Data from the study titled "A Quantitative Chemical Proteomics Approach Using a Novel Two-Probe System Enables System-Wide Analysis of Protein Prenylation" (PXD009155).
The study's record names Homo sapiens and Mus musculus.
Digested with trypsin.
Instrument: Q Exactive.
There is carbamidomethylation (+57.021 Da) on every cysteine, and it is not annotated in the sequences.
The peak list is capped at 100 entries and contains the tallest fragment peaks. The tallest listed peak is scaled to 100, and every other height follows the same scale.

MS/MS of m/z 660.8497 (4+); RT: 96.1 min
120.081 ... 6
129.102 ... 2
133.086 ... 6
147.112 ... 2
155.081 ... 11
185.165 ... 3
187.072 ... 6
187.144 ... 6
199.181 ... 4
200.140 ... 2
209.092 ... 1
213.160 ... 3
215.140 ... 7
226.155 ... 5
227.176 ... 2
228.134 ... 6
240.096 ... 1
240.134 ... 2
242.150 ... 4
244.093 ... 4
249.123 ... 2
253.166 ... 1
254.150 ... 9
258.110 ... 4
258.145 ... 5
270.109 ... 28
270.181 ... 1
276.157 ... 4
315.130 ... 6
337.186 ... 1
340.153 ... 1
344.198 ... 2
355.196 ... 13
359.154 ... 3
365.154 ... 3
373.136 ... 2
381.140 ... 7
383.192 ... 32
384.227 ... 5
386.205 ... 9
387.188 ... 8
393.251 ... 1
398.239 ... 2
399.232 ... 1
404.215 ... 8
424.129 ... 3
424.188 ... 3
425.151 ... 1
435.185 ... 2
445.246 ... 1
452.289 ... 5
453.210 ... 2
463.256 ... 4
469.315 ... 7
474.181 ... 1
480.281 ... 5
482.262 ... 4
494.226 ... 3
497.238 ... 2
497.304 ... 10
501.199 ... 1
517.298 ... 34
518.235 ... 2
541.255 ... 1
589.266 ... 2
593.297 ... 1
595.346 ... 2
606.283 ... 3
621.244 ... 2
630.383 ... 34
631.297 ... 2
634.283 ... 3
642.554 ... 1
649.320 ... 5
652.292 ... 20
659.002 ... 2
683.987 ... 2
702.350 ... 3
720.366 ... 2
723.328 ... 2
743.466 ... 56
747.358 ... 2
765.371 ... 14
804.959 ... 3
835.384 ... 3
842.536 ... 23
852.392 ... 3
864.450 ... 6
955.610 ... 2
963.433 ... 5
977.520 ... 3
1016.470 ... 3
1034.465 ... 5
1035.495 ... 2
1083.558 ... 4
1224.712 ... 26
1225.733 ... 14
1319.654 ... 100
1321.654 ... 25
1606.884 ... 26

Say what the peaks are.
147.112 (y1 +K) | 276.157 (y2 +E) | 404.215 (y3 +Q) | 517.298 (y4 +L) | 630.383 (y5 +L) | 743.466 (y6 +L) | 842.536 (y7 +V) | 955.610 (y8 +I) | 1224.712 (y11 +PGD) | 1606.884 (y15) | 215.140 (b2 +IT) | 463.256 (b4 +FT) | 649.320 (b6 +GE) | 720.366 (b7 +A) | 835.384 (b8 +D) | 963.433 (b9 +Q) | 1034.465 (b10 +A) | 129.102 (y1-H2O) | 258.145 (y2-H2O) | 386.205 (y3-H2O) | 387.188 (y3-NH3) | 469.315 (y8-H2O^2) | 344.198 (b3-H2O) | 445.246 (b4-H2O) | 702.350 (b7-H2O) | 1016.470 (b10-H2O) | 187.144 (a2) | 155.081 (internal PG) | 185.165 (internal IV-CO) | 187.072 (internal GE) | 199.181 (internal LL-CO) | 213.160 (internal IV) | 227.176 (internal LL) | 240.096 (internal QE-H2O) | 242.150 (internal LQ) | 244.093 (internal DQ) | 249.123 (internal TF) | 254.150 (internal PGV) | 258.110 (internal QE) | 270.109 (internal PGD) | 315.130 (internal ADQ) | 359.154 (internal TGEA) | 373.136 (internal GEAD) | 383.192 (internal PGVE) | 435.185 (internal FTGE) | 482.262 (internal PGDIV) | 595.346 (internal PGDIVL) | 120.081 (Imm-F)

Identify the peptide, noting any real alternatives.
ITFTGEADQAPGVEPGDIVLLLQEK
Certainty: very high, 99%
Close rivals: none close

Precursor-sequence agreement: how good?
m/z calculated: 660.8496. Resulting error: +0.1 ppm.

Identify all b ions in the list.
b2, b4, b6, b7, b8, b9 and b10.